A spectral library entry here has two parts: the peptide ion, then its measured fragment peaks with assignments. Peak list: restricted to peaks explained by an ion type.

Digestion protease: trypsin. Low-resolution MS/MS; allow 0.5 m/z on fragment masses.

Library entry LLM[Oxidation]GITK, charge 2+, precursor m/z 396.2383
679.50 = 4 y6 M+1
678.40 = 13 y6
645.39 = 3 b6
566.26 = 25 y5 M+1
565.30 = 100 y5
545.37 = 1 b5 M+1
544.33 = 4 b5
419.38 = 3 y4 M+1
418.33 = 17 y4
375.37 = 1 b3 M+1
374.26 = 5 b3
339.93 = 6 y6^2
248.34 = 5 y2
227.19 = 23 b2
199.13 = 37 a2
147.15 = 2 y1
Estimated probability: 0.99

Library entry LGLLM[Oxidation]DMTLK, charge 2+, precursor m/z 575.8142
1038.59 = 11 y9 M+1
1037.58 = 25 y9
1005.56 = 4 b9 M+1
1004.59 = 11 b9
986.64 = 7 b9-H2O
981.65 = 5 y8 M+1
980.61 = 7 y8
891.59 = 6 b8
868.54 = 30 y7 M+1
867.49 = 64 y7
755.45 = 27 y6 M+1
754.42 = 100 y6
659.51 = 6 b6
608.43 = 9 y5 M+1
607.38 = 26 y5
566.64 = 89 prec-H2O^2
544.48 = 14 b5
519.64 = 20 y9^2
516.40 = 5 a5
492.35 = 12 y4
490.98 = 61 y8^2
434.43 = 25 y7^2
397.46 = 4 b4
369.44 = 18 a4
362.36 = 7 y3 M+1
361.36 = 23 y3
284.38 = 26 b3
260.38 = 5 y2
Estimated probability: 0.99

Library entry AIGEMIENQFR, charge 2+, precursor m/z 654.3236
1124.60 = 23 y9 M+1
1123.51 = 33 y9
986.56 = 11 b9
938.49 = 14 y7 M+1
937.49 = 49 y7
858.57 = 15 b8
807.52 = 15 y6 M+1
806.49 = 45 y6
744.45 = 17 b7
694.47 = 21 y5 M+1
693.40 = 82 y5
645.56 = 100 prec-H2O^2
615.35 = 41 b6
564.32 = 36 y4
562.44 = 32 y9^2
502.25 = 28 b5
450.34 = 14 y3
371.35 = 13 b4
322.29 = 19 y2
Estimated probability: 0.99